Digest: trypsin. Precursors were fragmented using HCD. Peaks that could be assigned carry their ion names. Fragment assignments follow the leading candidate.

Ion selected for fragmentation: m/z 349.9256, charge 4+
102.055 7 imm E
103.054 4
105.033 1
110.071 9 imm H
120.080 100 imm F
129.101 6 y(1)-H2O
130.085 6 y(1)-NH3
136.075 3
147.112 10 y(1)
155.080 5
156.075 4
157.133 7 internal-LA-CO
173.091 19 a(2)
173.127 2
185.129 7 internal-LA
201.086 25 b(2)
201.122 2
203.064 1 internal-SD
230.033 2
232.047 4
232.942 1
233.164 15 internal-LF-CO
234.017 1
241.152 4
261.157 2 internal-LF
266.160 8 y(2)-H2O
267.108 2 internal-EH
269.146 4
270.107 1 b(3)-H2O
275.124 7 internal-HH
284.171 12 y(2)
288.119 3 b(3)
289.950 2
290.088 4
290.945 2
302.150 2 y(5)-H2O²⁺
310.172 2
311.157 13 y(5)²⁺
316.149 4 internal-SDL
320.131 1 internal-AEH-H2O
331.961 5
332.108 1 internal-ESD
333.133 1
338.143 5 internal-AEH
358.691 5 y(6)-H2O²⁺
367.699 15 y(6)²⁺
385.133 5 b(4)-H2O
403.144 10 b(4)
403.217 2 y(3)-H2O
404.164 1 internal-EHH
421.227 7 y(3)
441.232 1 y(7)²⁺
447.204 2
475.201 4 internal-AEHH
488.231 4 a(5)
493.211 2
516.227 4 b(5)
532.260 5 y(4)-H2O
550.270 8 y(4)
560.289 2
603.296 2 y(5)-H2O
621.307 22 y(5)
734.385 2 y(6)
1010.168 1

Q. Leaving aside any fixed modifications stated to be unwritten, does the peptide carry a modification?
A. Modifications to report: none.

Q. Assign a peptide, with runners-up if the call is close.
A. AESDLFLAEHHK (confidence 99%)

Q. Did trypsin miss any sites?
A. No.

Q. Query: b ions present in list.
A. b2, b3, b4 and b5.

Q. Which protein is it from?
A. Lipopolysaccharide-responsive and beige-like anchor protein (LRBA, P50851), residues 394 to 405.